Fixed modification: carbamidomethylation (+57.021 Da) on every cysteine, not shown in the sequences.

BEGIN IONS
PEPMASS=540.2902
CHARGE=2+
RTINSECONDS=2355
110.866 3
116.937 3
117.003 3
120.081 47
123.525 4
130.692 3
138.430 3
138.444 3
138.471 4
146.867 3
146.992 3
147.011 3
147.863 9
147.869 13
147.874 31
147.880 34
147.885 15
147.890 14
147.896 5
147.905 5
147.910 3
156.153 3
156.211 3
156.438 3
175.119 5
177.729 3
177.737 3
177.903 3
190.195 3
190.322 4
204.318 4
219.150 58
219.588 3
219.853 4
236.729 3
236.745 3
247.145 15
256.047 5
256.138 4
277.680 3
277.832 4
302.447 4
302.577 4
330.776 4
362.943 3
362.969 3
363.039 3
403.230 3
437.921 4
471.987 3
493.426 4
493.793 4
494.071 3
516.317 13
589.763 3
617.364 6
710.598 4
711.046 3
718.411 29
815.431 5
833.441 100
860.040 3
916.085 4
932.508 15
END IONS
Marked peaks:
m/z 175.119: y1+
m/z 403.230: y3+
m/z 516.317: y4+
m/z 617.364: y5+
m/z 718.411: y6+
m/z 833.441: y7+
m/z 932.508: y8+
m/z 247.145: b2+
m/z 815.431: y7-H2O+
m/z 219.150: a2+
m/z 120.081: Imm-F
Candidates, best first:
1. FVDTTLVER, probability 0.99
Chemical formula: C48H78N12O16; Calculated mass: 1078.5659 Da; Explained intensity: 52%; Cleavages seen: 7 of 8; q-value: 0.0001; Source protein: Asparagine--tRNA ligase (asnS, Q72G53); Organism: Nitratidesulfovibrio vulgaris; Residues whose order the peaks leave open: V7-E8

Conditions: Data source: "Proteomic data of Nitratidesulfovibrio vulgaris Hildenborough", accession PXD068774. The sample originates from Nitratidesulfovibrio vulgaris str. Hildenborough. Experimental condition: strain: Hildenborough DSM 644; material: whole cell pellet; treatment: no sulfamethoxazole; dose: 0 µM; medium: hydrogen, acetate, sulfate; time: day 31, late stationary phase; extract: tryptic digest of crude extract. The sample was digested using trypsin. For these measurements the instrument was Orbitrap Fusion and fragmentation was done by HCD.